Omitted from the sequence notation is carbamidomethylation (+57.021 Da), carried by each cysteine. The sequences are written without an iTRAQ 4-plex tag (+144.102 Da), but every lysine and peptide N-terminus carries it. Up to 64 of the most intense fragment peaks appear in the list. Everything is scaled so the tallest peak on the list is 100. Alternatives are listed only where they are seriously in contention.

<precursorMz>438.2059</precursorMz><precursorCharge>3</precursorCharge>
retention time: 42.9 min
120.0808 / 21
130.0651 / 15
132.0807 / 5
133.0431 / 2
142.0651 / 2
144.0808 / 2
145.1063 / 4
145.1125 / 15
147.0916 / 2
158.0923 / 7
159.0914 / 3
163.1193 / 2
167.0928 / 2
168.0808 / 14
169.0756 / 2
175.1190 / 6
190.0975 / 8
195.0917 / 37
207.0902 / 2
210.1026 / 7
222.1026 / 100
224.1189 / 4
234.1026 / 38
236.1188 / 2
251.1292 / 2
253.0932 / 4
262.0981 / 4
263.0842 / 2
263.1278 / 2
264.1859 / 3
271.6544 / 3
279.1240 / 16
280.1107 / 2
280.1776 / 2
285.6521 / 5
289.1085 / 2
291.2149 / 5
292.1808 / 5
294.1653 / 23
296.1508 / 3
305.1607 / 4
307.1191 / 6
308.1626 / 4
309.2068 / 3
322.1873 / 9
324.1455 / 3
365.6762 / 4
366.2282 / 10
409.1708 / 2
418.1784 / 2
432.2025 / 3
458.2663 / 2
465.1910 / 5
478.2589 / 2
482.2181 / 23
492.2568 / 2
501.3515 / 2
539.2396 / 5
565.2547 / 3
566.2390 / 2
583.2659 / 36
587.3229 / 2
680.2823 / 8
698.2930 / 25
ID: FWHDTCFR
P(correct): 99%
Theoretical neutral mass: 1311.5941 Da; Error: +1.4 ppm; Cleavages seen: 7 of 7; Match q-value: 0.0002; Protein match: Four and a half LIM domains protein 1 (FHL1, Q13642); Position in protein: 60-67; Residues whose order the peaks leave open: none
Fragment ions: 175.1190 -> y1, 322.1873 -> y2, 482.2181 -> y3, 583.2659 -> y4, 698.2930 -> y5, 418.1784 -> y6 2+, 279.1240 -> y6 3+, 292.1808 -> b1, 478.2589 -> b2, 308.1626 -> b3 2+, 365.6762 -> b4 2+, 158.0923 -> y1-NH3, 305.1607 -> y2-NH3, 465.1910 -> y3-NH3, 565.2547 -> y4-H2O, 566.2390 -> y4-NH3, 680.2823 -> y5-H2O, 409.1708 -> y6-H2O 2+, 264.1859 -> a1, 587.3229 -> a3, 432.2025 -> p-H2O 3+, 120.0808 -> Imm-F, 133.0431 -> Imm-C(cam), 159.0914 -> Imm-W

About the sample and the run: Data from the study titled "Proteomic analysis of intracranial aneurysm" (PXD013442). The sample was obtained from Homo sapiens. Sample details: material: brain vessel tissue; groups in itraq mix: control and three intracranial aneurysm subgroups (pooled). The protease here was trypsin. Tandem mass spectra were obtained on LTQ Orbitrap by means of HCD fragmentation.